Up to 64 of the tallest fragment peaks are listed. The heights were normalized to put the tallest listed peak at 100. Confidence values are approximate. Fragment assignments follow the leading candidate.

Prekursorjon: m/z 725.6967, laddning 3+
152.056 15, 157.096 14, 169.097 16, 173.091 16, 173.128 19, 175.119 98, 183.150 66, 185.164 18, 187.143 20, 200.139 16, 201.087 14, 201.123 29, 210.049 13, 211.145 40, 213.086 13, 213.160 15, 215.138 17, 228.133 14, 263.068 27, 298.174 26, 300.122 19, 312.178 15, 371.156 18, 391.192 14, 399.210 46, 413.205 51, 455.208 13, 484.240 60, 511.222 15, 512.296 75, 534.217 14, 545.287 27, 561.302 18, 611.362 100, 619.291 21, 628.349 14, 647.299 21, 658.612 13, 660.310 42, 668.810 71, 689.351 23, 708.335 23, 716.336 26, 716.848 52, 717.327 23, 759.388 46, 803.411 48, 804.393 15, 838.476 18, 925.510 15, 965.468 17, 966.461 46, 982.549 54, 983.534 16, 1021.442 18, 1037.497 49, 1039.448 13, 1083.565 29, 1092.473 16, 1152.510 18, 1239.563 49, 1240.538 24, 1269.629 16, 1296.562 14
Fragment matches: 175.119 is y1 +R | 312.178 is y2 +H | 399.210 is y3 +S | 512.296 is y4 +L | 611.362 is y5 +V | 838.476 is y7 +NI | 925.510 is y8 +S | 982.549 is y9 +G | 545.287 is b5 | 660.310 is b6 +D | 759.388 is b7 +V | 1021.442 is b9 +M(+15.99)D | 511.222 is b9²⁺ | 1092.473 is b10 +A | 717.327 is b14-H2O²⁺
Proposed peptide: KTESVDVM(+15.99)DATGSNIVLSHR
Est. probability: 0.99
Modifications: oxidation on M8; Calculated mass: 2174.0637 Da; Bond coverage: 13 of 19; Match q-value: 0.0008; Protein: NADH-ubiquinone oxidoreductase 75 kDa subunit, mitochondrial (nuo-5, Q9N4Y8); Protein's organism: Caenorhabditis elegans; Observed mass: 2174.068 Da; Order taken from the database: K1-V5, M8-D9, N14-I15

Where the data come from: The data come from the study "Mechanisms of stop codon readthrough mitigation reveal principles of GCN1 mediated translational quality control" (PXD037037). Species listed for the study: Caenorhabditis elegans and Homo sapiens. For digestion, trypsin was used. MS instrument: Q Exactive HF | fragmentation: HCD.